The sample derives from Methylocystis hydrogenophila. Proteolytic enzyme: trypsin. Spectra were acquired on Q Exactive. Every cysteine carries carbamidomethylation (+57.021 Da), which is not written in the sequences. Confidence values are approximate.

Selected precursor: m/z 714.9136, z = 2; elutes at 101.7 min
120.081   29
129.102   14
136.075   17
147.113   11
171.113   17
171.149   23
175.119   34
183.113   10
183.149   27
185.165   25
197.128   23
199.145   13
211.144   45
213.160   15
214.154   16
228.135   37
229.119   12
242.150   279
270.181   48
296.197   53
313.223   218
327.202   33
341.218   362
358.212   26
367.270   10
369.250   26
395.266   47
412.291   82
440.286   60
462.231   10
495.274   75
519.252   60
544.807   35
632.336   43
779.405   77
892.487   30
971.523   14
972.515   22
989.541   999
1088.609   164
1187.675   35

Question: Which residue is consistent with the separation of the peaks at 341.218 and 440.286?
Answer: The gap amounts to 99.068; the matching residue is valine (V) at residue mass 99.068.

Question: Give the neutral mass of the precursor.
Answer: The neutral mass is 1427.813 Da, from (m/z − 1.00728) × 2.

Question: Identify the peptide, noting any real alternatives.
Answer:
1. AGLVVPLFIGSAER | 99%

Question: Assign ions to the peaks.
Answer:
ion	m/z
y9	989.541
b4	341.218
b3	242.150
a4	313.223
y10	1088.609
a5	412.291
y7	779.405
y9++	495.274
b5	440.286
y5	519.252
int(VVP)	296.197
int(GLV)	270.181
int(PL)	211.144
y6	632.336
y11	1187.675
y10++	544.807
y1	175.119
y8	892.487
Imm-F	120.081
int(PL-CO)	183.149
int(GLVV)	369.250
int(PLF)	358.212
int(LV-CO)	185.165
int(VV-CO)	171.149
int(VP)	197.128
y9-NH3	972.515
int(GL)	171.113
a3	214.154
int(LV)	213.160
y9-H2O	971.523
int(VV)	199.145
y4	462.231

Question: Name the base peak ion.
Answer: For m/z 989.541, the assignment is y9: the last 9 residues (PLFIGSAER), charge 1+.

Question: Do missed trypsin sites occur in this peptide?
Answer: None were missed.

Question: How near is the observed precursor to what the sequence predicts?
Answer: theoretical_mz=714.9141; error=-0.7 ppm.

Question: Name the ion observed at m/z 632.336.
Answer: Ion y6 is the peak at m/z 632.336: the last 6 residues (IGSAER), charge 1+.